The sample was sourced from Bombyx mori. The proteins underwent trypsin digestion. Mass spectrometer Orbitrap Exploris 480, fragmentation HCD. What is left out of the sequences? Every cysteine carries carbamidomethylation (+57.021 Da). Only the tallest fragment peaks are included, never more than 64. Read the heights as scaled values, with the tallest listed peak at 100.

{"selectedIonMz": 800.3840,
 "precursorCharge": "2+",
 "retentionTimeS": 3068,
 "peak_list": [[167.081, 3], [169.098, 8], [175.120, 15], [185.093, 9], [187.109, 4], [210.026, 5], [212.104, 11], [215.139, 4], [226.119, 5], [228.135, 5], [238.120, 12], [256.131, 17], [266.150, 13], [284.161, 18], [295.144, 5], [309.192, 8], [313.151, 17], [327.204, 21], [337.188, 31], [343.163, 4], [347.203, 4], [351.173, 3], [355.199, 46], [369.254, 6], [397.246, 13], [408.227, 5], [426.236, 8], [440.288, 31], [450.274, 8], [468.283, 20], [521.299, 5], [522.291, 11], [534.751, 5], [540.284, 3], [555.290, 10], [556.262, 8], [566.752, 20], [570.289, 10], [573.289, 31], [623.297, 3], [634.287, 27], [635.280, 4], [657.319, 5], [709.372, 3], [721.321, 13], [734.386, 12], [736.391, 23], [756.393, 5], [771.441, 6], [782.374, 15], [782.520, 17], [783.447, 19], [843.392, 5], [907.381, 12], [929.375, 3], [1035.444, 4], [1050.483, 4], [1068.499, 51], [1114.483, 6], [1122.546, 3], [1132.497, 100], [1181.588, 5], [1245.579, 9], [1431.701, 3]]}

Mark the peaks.
351.173 = y3, 634.287 = y6, 721.321 = y7, 907.381 = y9, 1035.444 = y10, 1132.497 = y11, 566.752 = y11++, 1245.579 = y12, 623.297 = y12++, 169.098 = b2, 256.131 = b3, 355.199 = b4, 468.283 = b5, 187.109 = y2-NH3, 570.289 = y6-CH4SO, 657.319 = y7-CH4SO, 843.392 = y9-CH4SO, 1068.499 = y11-CH4SO, 1114.483 = y11-H2O, 534.751 = y11-CH4SO++, 1181.588 = y12-CH4SO, 238.120 = b3-H2O, 337.188 = b4-H2O, 450.274 = b5-H2O, 228.135 = a3, 327.204 = a4, 440.288 = a5, 167.081 = internal-PS-H2O, 185.093 = internal-PS, 226.119 = internal-PQ, 266.150 = internal-PSV-H2O, 284.161 = internal-PSV, 397.246 = internal-PSVI

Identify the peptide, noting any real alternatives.
APSVIPQGESPGEM(ox)GK
Conf.: 0.90

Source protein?
Polypeptide N-acetylgalactosaminyltransferase (A0A8R2AWR7), residues 108 to 123 (other genes whose proteins hold it: 1).